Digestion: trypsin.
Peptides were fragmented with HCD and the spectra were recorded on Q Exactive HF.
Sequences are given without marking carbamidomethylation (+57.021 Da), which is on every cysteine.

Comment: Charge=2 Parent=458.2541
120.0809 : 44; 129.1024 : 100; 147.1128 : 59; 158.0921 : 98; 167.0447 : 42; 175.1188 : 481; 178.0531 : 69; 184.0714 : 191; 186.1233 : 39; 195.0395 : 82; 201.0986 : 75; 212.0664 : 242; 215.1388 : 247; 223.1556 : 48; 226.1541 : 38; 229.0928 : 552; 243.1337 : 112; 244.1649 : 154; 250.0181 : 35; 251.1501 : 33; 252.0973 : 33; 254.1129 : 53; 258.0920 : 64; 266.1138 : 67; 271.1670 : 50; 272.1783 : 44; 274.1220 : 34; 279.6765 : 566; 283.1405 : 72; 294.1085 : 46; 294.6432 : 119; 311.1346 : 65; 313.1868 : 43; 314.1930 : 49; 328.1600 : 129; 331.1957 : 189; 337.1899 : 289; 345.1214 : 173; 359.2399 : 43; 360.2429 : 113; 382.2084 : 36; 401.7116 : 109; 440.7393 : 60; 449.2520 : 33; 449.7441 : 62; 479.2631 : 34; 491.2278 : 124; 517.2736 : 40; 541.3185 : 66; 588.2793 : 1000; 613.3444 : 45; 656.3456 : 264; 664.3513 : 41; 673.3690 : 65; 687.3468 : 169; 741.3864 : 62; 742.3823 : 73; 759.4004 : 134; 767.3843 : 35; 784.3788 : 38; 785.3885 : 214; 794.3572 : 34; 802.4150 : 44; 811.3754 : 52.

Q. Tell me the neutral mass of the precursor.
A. 914.494 Da, from (m/z − 1.00728) × 2.

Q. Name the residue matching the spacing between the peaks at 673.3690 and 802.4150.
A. gap=129.0460; residue=glutamate (E); residue mass=129.0426

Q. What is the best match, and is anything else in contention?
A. LEDNIRR
ID confidence: highly likely
Next best: none close

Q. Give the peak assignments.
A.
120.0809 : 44 [?]; 129.1024 : 100 [?]; 147.1128 : 59 [?]; 158.0921 : 98 [y1-NH3]; 167.0447 : 42 [?]; 175.1188 : 481 [y1]; 178.0531 : 69 [?]; 184.0714 : 191 [?]; 186.1233 : 39 [?]; 195.0395 : 82 [?]; 201.0986 : 75 [?]; 212.0664 : 242 [?]; 215.1388 : 247 [a2]; 223.1556 : 48 [?]; 226.1541 : 38 [?]; 229.0928 : 552 [?]; 243.1337 : 112 [b2]; 244.1649 : 154 [?]; 250.0181 : 35 [?]; 251.1501 : 33 [?]; 252.0973 : 33 [?]; 254.1129 : 53 [?]; 258.0920 : 64 [?]; 266.1138 : 67 [?]; 271.1670 : 50 [?]; 272.1783 : 44 [?]; 274.1220 : 34 [?]; 279.6765 : 566 [y4++]; 283.1405 : 72 [?]; 294.1085 : 46 [?]; 294.6432 : 119 [?]; 311.1346 : 65 [?]; 313.1868 : 43 [?]; 314.1930 : 49 [y2-NH3]; 328.1600 : 129 [?]; 331.1957 : 189 [?]; 337.1899 : 289 [y5++]; 345.1214 : 173 [?]; 359.2399 : 43 [?]; 360.2429 : 113 [?]; 382.2084 : 36 [?]; 401.7116 : 109 [y6++]; 440.7393 : 60 [?]; 449.2520 : 33 [parent-H2O++]; 449.7441 : 62 [parent-NH3++]; 479.2631 : 34 [?]; 491.2278 : 124 [?]; 517.2736 : 40 [?]; 541.3185 : 66 [y4-NH3]; 588.2793 : 1000 [?]; 613.3444 : 45 [?]; 656.3456 : 264 [y5-NH3]; 664.3513 : 41 [?]; 673.3690 : 65 [y5]; 687.3468 : 169 [?]; 741.3864 : 62 [b6]; 742.3823 : 73 [?]; 759.4004 : 134 [?]; 767.3843 : 35 [?]; 784.3788 : 38 [?]; 785.3885 : 214 [y6-NH3]; 794.3572 : 34 [?]; 802.4150 : 44 [y6]; 811.3754 : 52 [?].

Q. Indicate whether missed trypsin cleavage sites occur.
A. Number missed: 1, directly after R6.

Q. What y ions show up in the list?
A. y1, y4, y5 and y6.